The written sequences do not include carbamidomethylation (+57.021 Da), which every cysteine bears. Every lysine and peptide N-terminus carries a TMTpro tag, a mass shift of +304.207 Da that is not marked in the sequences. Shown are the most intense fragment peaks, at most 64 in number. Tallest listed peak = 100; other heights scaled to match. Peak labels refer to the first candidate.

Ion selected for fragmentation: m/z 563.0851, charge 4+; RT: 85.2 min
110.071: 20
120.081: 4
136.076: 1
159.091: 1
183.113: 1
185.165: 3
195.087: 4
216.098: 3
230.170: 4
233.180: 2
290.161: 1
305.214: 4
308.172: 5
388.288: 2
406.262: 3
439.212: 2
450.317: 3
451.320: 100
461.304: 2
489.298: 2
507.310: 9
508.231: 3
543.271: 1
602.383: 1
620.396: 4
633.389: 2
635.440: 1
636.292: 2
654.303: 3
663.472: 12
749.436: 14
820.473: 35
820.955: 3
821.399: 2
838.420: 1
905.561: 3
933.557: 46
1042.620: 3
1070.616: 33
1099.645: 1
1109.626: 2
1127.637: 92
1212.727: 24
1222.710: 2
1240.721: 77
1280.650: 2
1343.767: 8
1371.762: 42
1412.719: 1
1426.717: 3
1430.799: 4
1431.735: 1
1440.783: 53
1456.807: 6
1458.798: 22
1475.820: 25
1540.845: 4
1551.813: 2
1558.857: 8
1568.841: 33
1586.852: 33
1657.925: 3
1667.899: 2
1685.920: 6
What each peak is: 451.32 (y1), 663.47 (y3), 406.26 (b1), 507.31 (b2), 620.40 (b3), 749.44 (b4), 820.47 (b5), 933.56 (b6), 1070.62 (b7), 1127.64 (b8), 1240.72 (b9), 1371.76 (b10), 1458.80 (b11), 1586.85 (b12), 1685.92 (b13), 489.30 (b2-18), 602.38 (b3-18), 1109.63 (b8-18), 1222.71 (b9-18), 1440.78 (b11-18), 1568.84 (b12-18), 1667.90 (b13-18), 905.56 (a6), 1042.62 (a7), 1099.65 (a8), 1212.73 (a9), 1343.77 (a10), 1430.80 (a11), 1558.86 (a12), 1657.93 (a13), 195.09 (int. HG), 216.10 (int. SQ), 308.17 (int. IHG), 439.21 (int. HGLM), 110.07 (immonium H), 305.21 (cleaved tag)
Likeliest peptide: TTIEAIHGLMSQVIK
Chance of being right: 0.99
Formula: C88[13C]14H175N21[15N]4O28S; Monoisotopic mass: 2248.3110 Da; Error: +0.1 ppm; Share of listed intensity explained: 89%; Bonds covered: 14 of 14; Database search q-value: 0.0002; From protein: COP9 signalosome complex subunit 5 (Cops5, F7EUU4); Position in protein: 365-379; Organism: Rattus norvegicus; Precursor neutral mass: 2248.311 Da

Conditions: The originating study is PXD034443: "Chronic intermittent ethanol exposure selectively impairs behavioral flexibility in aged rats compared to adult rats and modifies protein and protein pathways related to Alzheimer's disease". This sample is of Rattus norvegicus origin. Sample conditions: material: hippocampus; time: young adult (8 weeks old at start); tmt mix: ethanol gavage and water gavage rats; fraction: 22. The protease used was trypsin. Source instrument: Q Exactive HF.